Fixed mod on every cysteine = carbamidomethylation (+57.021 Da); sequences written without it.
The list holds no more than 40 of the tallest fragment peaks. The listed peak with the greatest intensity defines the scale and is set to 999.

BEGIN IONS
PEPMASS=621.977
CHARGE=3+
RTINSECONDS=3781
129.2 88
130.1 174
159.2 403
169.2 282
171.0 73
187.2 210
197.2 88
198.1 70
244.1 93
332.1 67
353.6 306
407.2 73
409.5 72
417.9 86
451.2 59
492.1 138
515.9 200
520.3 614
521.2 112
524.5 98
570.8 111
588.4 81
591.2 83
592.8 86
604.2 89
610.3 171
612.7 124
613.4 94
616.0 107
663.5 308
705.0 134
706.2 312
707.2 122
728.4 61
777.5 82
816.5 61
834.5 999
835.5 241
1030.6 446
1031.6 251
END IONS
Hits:
- HGPDIWQPVGNPDYLR (99%)
Chemical formula: C85H122N24O24
Calculated mass: 1862.9064 Da
Intensity explained: 53%
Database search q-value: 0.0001
Peak identities: 451.2 = y3; 663.5 = y5; 332.1 = y5 2+; 777.5 = y6; 407.2 = b4; 520.3 = b5; 353.6 = b6 2+; 417.9 = b7 2+ or y7 2+; 515.9 = y9 2+ or b9 2+; 834.5 = y7 or b7; 1030.6 = y9 or b9; 616.0 = precursor-H2O 3+; 159.2 = immonium W; 521.2 = b5 13C

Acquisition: organism=Methylorubrum extorquens PA1. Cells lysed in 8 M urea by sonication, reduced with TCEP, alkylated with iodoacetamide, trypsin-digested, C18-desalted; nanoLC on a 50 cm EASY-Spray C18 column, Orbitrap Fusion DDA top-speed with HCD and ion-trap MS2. Conditions of this sample: strain: PA1; material: bacterial cells; setting: in planta (Arabidopsis thaliana phyllosphere). Proteins were cut into peptides with trypsin. Instrument: Orbitrap Fusion, HCD. Fragment masses are of low resolution, good to about 0.5 m/z.